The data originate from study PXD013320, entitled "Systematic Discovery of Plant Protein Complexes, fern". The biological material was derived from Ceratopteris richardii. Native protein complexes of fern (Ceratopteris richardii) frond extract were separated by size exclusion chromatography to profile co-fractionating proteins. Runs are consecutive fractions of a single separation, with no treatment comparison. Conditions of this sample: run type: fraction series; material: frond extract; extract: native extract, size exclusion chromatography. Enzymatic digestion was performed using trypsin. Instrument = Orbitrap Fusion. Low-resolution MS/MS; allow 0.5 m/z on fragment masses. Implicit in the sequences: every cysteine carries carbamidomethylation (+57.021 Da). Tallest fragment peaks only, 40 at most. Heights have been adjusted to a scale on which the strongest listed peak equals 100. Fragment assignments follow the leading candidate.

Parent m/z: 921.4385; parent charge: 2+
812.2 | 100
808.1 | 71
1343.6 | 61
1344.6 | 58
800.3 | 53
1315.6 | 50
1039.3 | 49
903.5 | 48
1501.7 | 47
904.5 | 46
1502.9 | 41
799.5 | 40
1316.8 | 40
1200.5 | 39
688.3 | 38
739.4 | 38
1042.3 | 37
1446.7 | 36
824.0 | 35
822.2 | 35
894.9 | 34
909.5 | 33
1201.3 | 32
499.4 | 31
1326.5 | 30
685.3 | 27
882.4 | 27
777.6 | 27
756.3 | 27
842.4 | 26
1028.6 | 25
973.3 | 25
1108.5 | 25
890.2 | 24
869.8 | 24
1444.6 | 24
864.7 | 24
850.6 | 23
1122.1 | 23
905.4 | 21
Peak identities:
| m/z | ion |
|---|---|
| 499.4 | y5 |
| 685.3 | y7 |
| 800.3 | y8 |
| 1028.6 | y10 |
| 1200.5 | y12 |
| 1315.6 | y13 |
| 1444.6 | y14 |
| 1501.7 | y15 |
| 808.1 | y16(2+) |
| 1042.3 | b11 |
| 1343.6 | b14 |
| 1201.3 | y12 M+1 |
| 1344.6 | b14 M+1 |
| 1502.9 | y15 M+1 |
Candidate peptides:
1. AGVLGEDGDDLDDAPVGVK 99%
Calculated monoisotopic mass: 1840.8691 Da; Precursor error: -3.6 ppm; Share of listed intensity explained: 40%; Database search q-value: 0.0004; Measured neutral mass: 1840.862 Da; Order not fixed by the main ion series: A1-V3, G8-D9, D10-L11, D13-A14, P15-K19